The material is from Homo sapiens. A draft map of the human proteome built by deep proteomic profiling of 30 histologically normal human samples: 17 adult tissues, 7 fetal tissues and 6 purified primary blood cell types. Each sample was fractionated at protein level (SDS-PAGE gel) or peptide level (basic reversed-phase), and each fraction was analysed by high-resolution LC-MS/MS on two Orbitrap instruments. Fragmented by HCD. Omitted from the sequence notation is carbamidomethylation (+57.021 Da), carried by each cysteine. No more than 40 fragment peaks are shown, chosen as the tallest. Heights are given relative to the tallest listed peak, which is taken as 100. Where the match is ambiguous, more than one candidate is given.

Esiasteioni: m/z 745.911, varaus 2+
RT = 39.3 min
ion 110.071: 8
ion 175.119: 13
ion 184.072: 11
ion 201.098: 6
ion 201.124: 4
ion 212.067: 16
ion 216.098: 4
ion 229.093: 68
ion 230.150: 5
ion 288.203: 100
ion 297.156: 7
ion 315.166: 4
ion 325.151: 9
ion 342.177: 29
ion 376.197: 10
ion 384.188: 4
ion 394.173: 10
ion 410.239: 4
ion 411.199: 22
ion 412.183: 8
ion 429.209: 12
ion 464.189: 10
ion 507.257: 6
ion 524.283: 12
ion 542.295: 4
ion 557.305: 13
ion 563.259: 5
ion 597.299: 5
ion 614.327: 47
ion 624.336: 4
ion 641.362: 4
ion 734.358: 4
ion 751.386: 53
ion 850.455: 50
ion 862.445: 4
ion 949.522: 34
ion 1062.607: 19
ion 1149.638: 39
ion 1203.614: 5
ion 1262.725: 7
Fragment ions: 175.119 (y1 +R); 288.203 (y2 +L); 557.305 (y5 +PGD); 614.327 (y6 +G); 751.386 (y7 +H); 376.197 (y7²⁺); 850.455 (y8 +V); 949.522 (y9 +V); 1062.607 (y10 +L); 1149.638 (y11 +S); 1262.725 (y12 +L); 229.093 (b2 +NN); 342.177 (b3 +L); 429.209 (b4 +S); 542.295 (b5 +L); 641.362 (b6 +V); 1203.614 (b12); 597.299 (y6-NH3); 734.358 (y7-NH3); 212.067 (b2-NH3); 325.151 (b3-NH3); 411.199 (b4-H2O); 412.183 (b4-NH3); 524.283 (b5-H2O); 624.336 (b6-NH3); 201.098 (a2); 201.124 (internal LS); 297.156 (internal NLS-H2O); 315.166 (internal NLS); 110.071 (immonium H)
Candidates, best first:
1. NNLSLVVHGPGDLR, probability 0.99
PTMs: none
Elemental formula: C64H107N21O20
Calculated mass: 1489.8001 Da
Share of listed intensity explained: 91%
Bond coverage: 10 of 13
Source protein: Sorbitol dehydrogenase (SORD, Q00796)
Location: 8-21